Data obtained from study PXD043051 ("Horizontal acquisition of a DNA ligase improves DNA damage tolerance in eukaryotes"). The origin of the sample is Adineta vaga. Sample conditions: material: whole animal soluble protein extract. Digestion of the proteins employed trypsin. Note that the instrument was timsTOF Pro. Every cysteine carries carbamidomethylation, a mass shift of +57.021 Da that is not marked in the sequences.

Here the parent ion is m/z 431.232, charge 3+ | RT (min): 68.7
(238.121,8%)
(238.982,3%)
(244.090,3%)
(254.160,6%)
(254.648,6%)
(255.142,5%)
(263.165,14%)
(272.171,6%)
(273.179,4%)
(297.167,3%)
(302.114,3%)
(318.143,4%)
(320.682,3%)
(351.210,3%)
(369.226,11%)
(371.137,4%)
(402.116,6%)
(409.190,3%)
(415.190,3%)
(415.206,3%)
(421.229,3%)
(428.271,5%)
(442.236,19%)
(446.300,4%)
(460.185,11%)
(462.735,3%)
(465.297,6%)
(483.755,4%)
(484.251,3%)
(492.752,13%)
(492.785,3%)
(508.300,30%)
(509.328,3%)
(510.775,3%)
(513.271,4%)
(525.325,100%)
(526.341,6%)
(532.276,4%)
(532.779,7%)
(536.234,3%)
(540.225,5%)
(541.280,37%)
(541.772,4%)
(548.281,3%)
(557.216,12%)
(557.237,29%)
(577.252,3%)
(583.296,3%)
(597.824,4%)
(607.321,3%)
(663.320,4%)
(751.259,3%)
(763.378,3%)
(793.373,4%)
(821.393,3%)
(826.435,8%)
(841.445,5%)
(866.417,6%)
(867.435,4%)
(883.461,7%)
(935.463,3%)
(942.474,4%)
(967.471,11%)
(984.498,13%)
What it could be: {"PLPTGWDPRPR": 0.90}
Molecular formula: C59H90N18O15; Calculated mass: 1290.6833 Da; Matched intensity: 66%; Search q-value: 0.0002; Precursor neutral mass: 1290.674 Da; Specificity: one end was not made by the enzyme; Stretches of unproven order: P10-R11
What each peak is: y2-H2O 254.160; y2-NH3 255.142; y4^2 263.165; y2 272.171; internal-WD 302.114; y5^2 320.682; y3 428.271; y7^2 442.236; internal-TGWD 460.185; y8-H2O^2 483.755; y8^2 492.752; y4-NH3 508.300; b9^2 510.775; y4 525.325; y9-H2O^2 532.276; y9^2 541.280; internal-PTGWD 557.237; y10^2 597.824; y6 826.435; y7-NH3 866.417; y7 883.461; y8-NH3 967.471; y8 984.498